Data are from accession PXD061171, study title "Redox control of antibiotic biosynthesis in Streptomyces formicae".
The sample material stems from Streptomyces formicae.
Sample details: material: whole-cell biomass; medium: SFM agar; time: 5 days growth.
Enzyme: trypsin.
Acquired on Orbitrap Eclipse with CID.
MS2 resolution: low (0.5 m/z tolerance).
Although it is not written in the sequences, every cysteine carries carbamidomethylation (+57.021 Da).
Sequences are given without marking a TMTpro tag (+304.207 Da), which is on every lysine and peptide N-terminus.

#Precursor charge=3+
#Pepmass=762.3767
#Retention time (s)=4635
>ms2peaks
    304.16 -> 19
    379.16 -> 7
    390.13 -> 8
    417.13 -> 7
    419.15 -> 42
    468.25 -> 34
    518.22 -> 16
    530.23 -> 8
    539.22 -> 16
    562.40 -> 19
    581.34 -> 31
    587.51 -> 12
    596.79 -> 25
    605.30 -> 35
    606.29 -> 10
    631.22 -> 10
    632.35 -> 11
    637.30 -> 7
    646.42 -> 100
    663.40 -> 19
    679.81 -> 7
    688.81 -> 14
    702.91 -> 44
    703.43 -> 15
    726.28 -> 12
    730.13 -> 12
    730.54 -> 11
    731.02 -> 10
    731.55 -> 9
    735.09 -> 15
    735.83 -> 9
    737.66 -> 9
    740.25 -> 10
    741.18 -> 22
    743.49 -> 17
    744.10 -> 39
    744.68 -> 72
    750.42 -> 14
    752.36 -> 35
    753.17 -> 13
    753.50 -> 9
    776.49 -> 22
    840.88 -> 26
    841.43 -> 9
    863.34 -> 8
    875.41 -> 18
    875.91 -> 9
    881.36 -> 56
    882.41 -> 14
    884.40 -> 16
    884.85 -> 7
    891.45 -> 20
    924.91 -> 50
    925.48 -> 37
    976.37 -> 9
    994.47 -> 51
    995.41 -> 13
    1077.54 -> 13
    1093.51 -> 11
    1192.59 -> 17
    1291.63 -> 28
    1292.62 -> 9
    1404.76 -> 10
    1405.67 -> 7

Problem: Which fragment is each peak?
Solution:
| m/z | ion |
|---|---|
| 304.16 | y2 |
| 419.15 | y3 |
| 518.22 | y4 |
| 605.30 | y5 |
| 752.36 | y6 |
| 881.36 | y7 |
| 994.47 | y8 |
| 1093.51 | y9 |
| 562.40 | b3 |
| 663.40 | b4 |
| 776.49 | b5 |
| 891.45 | b6 |
| 1077.54 | b8 |
| 1192.59 | b9 |
| 596.79 | b9++ |
| 1291.63 | b10 |
| 646.42 | b10++ |
| 1404.76 | b11 |
| 702.91 | b11++ |
| 840.88 | b13++ |
| 884.40 | b14++ |
| 863.34 | y7-H2O |
| 976.37 | y8-H2O |
| 688.81 | y12-H2O++ |
| 637.30 | b10-H2O++ |
| 875.41 | b14-H2O++ |
| 924.91 | b15-H2O++ |
| 606.29 | y5 M+1 |
| 753.17 | y6 M+1 |
| 882.41 | y7 M+1 |
| 995.41 | y8 M+1 |
| 1292.62 | b10 M+1 |
| 1405.67 | b11 M+1 |

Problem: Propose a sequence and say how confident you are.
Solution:
- GTVTLDGEDVLEM(ox)SVDER (near certain)

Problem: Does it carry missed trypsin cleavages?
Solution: No missed sites.

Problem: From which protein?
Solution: Iron-sulfur cluster assembly ATPase protein SufC (KY5_1843c, A0A291Q538), residues 64 to 81 (other genes whose proteins hold it: 1).

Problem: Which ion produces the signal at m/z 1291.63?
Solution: The identity of the m/z 1291.63 peak is b10: the first 10 residues (GTVTLDGEDV), charge 1+.